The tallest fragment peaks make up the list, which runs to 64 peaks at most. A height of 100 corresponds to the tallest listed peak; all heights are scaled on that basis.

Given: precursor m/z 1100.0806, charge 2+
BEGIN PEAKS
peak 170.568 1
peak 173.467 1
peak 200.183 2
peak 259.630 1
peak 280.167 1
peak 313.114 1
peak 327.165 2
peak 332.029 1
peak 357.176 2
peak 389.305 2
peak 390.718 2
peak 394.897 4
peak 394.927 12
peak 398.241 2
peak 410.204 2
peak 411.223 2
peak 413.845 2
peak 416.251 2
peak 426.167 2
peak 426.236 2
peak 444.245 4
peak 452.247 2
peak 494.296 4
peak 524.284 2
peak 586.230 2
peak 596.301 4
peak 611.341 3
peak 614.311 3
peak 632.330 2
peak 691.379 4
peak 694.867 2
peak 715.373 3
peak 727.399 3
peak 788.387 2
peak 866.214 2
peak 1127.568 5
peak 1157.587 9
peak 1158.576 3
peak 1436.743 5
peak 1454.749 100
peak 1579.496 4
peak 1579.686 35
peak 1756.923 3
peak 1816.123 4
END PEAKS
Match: LGSSVSTIPTVGFNVETVTYK, 90%
Chemical formula: C99H159N23O33
Theoretical neutral mass: 2198.1471 Da
Precursor error: -0.2 ppm
Matched intensity: 54%
From protein: ADP-ribosylation factor 6 (A0A5K4FBK7)
Position in protein: 35-55
Taxon: Schistosoma mansoni
Measured neutral mass: 2198.147 Da
Order not shown by the fragments: L1-V5, S6-T7, P9-V11, G12-E16, T17-V18, T19-K21
Peak annotations:
1454.749	y13
1157.587	y10
1436.743	y13-H2O
444.245	b5
611.341	y5
614.311	b7-H2O
727.399	b8-H2O
426.236	b5-H2O
327.165	b4-H2O
416.251	a5
632.330	b7
411.223	y3

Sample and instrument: Biological source: Schistosoma mansoni. Recorded for this sample: material: esophageal fragment of adult worm; time: adult, 45 days after mouse infection. The proteins were cleaved with trypsin. Data acquired on Q Exactive HF.